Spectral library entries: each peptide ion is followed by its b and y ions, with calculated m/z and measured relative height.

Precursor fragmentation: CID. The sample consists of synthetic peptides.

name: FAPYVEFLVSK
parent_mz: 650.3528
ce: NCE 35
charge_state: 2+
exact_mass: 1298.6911
mz: [219.113, 541.300, 576.819, 578.297, 593.366, 707.340, 722.408, 821.477, 967.492, 1066.561, 1081.593]
intensity: [1, 100, 1, 3, 2, 1, 3, 3, 2, 1, 10]
annotation: ["b2", "y9++", "y10++", "b5", "y5", "b6", "y6", "y7", "b8", "b9", "y9"]

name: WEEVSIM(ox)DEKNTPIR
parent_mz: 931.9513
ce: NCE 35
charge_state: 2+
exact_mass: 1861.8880
mz: [316.129, 385.256, 445.172, 486.303, 544.240, 560.277, 600.346, 631.272, 660.335, 709.869, 728.441, 744.356, 774.390, 838.912, 857.484, 891.392, 972.511, 1006.419, 1119.546, 1232.630, 1263.556, 1319.662, 1418.731, 1478.647, 1688.784]
intensity: [17, 22, 33, 17, 11, 6, 28, 6, 28, 39, 39, 17, 67, 22, 100, 61, 50, 22, 56, 22, 6, 94, 11, 17, 11]
annotation: ["b2", "y3", "b3", "y4", "b4", "y9++", "y5", "b5", "y11++", "y12++", "y6", "b6", "y13++", "y14++", "y7", "b7", "y8", "b8", "y9", "y10", "b10", "y11", "y12", "b12", "b14"]

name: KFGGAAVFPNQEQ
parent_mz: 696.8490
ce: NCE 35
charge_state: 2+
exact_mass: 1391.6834
mz: [276.119, 404.178, 461.251, 518.221, 532.288, 559.293, 615.273, 623.814, 631.356, 762.342, 778.425, 861.410, 875.477, 932.447, 989.520, 1003.484, 1117.527, 1246.621]
intensity: [2, 2, 4, 3, 7, 3, 82, 19, 100, 96, 85, 5, 2, 4, 5, 1, 15, 20]
annotation: ["y2", "y3", "b5", "y4", "b6", "b11++", "y5", "b12++", "b7", "y6", "b8", "y7", "b9", "y8", "b10", "y9", "y11", "b12"]

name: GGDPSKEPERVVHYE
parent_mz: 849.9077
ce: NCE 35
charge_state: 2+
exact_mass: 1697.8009
mz: [311.124, 448.183, 449.201, 547.251, 643.330, 646.320, 671.299, 686.846, 694.849, 735.373, 776.381, 792.886, 802.421, 897.395, 1028.516, 1152.564, 1157.559, 1251.633]
intensity: [1, 6, 2, 1, 2, 10, 5, 2, 21, 100, 19, 1, 3, 1, 16, 1, 6, 8]
annotation: ["y2", "y3", "b9++", "y4", "y10++", "y5", "b7", "y11++", "b13++", "y12++", "b14++", "y13++", "y6", "b9", "y8", "b11", "y9", "b12"]

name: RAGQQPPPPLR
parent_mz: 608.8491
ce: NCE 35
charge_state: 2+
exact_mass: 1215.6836
mz: [175.119, 228.146, 271.146, 285.167, 288.203, 290.184, 319.672, 338.711, 368.198, 385.256, 402.740, 413.226, 416.725, 465.251, 466.769, 482.309, 495.280, 521.793, 530.799, 541.284, 579.361, 638.337, 676.414, 735.390, 804.473, 832.442, 929.495, 932.531, 989.553, 1042.579, 1060.590]
intensity: [11, 2, 5, 3, 2, 1, 12, 1, 27, 7, 2, 17, 28, 33, 5, 10, 1, 4, 2, 100, 16, 19, 80, 19, 11, 7, 1, 2, 12, 78, 29]
annotation: ["y1", "b2", "b5++", "b3", "y2", "y5++", "b6++", "y6++", "b7++", "y3", "y7++", "b4", "b8++", "b9++", "y8++", "y4", "y9++", "b10++", "y10++", "b5", "y5", "b6", "y6", "b7", "y7", "b8", "b9", "y8", "y9", "b10", "y10"]

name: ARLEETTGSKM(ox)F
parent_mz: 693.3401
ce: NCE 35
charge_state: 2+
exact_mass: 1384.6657
mz: [228.146, 313.122, 341.230, 441.217, 470.272, 523.229, 528.249, 537.283, 579.771, 585.270, 599.315, 610.801, 657.822, 686.318, 700.362, 787.365, 801.410, 858.432, 916.408, 945.464, 1045.451, 1073.559, 1158.535]
intensity: [2, 21, 2, 7, 11, 1, 12, 7, 2, 13, 18, 44, 2, 5, 7, 8, 16, 16, 5, 35, 2, 100, 3]
annotation: ["b2", "y2", "b3", "y3", "b4", "y9++", "y4", "b10++", "y10++", "y5", "b5", "b11++", "y11++", "y6", "b6", "y7", "b7", "b8", "y8", "b9", "y9", "b10", "y10"]